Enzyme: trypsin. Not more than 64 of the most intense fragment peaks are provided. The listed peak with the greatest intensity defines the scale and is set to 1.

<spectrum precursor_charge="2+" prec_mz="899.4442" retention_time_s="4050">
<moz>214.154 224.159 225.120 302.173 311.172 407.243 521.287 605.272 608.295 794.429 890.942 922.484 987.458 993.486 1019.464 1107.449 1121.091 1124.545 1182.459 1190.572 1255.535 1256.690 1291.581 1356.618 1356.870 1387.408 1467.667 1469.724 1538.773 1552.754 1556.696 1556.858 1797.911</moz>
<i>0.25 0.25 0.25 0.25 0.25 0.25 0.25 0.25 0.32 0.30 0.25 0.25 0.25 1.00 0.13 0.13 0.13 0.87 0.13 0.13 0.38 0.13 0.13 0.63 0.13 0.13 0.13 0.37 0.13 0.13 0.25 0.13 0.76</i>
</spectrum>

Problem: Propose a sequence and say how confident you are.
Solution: QLSLTMMAQWSQFAR 0.99

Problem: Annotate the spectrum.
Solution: 993.49 y8 | 1124.55 y9 | 1356.62 y11 | 1255.54 y10 | 1469.72 y12 | 608.30 y5 | 214.15 a2 | 225.12 b2-NH3 | 302.17 int. SLT | 311.17 b3-H2O | 521.29 y4 | 890.94 p-NH3 2+ | 922.48 y7 | 987.46 b9-NH3 | 1556.70 y13 | 1190.57 b10 | 1538.77 y13-H2O | 1552.75 b13

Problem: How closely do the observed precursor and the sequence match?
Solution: A theoretical m/z of 899.4424 puts the error at +2.0 ppm.

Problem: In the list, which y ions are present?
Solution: y4, y5, y7, y8, y9, y10, y11, y12 and y13.

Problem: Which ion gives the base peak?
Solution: The peak at m/z 993.486 is assigned to y8, which represents the last 8 residues (AQWSQFAR), charge 1+.